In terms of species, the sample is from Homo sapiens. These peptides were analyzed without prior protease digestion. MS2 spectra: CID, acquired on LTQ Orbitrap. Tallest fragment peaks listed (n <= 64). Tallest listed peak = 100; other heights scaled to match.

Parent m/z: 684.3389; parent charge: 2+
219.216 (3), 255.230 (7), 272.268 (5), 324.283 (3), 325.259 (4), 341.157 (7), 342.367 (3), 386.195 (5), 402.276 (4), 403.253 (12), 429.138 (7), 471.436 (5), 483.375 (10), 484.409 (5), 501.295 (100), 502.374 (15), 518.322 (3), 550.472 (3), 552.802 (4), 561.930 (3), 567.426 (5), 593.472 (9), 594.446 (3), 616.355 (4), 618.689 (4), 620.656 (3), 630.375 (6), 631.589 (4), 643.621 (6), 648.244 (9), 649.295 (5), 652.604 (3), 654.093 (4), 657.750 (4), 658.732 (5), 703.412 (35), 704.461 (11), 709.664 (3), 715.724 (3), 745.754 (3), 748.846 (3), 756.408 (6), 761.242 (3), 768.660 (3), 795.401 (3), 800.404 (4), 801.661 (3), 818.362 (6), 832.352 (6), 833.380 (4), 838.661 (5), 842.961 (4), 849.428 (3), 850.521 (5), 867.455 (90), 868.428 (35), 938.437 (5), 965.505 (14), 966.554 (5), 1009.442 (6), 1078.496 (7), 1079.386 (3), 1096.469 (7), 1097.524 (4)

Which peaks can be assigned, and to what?
501.295,y5
818.362,y8
403.253,b3
938.437,b8
1009.442,b9
1096.469,b10
1078.496,b10-H2O

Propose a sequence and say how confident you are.
- FVRFDSDAASPR	secure

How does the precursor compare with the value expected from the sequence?
The error is +0.2 ppm, given a calculated m/z of 684.3388.

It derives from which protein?
HLA class I histocompatibility antigen, B alpha chain (HLA-B, P01889), residues 57 to 68; number of other genes with the same peptide: 1.